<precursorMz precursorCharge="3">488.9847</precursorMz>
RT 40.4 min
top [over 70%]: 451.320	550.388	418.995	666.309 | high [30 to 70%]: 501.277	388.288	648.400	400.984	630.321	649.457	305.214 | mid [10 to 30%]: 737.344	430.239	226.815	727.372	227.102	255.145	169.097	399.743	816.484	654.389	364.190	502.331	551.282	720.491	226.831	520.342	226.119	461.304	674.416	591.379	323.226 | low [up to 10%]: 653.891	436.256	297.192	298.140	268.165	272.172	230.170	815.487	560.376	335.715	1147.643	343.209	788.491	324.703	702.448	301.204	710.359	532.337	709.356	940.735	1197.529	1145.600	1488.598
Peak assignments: y1+ +K[TMTpro] = 451.320; y2+ +V = 550.388; y3+ +V = 649.457; y4+ +A = 720.491; b2+ +K[TMTpro]S = 520.342; b3+ +A = 591.379; b4+ +G = 648.400; b4++ = 324.703; b6+ +PA = 816.484; b2-H2O+ = 502.331; b6-H2O++ = 399.743; a6+ = 788.491; AGP internal = 226.119; PAV internal = 268.165; tag ion = 305.214
Proposed sequence: K[TMTpro]SAGPAVVK[TMTpro], probability 0.95
Error: +0.1 ppm
Matched intensity: 38%
Bond coverage: 7 of 8
Measured neutral mass: 1463.932 Da

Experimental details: Proteolysis was carried out with trypsin. Note that the instrument was Orbitrap Fusion Lumos.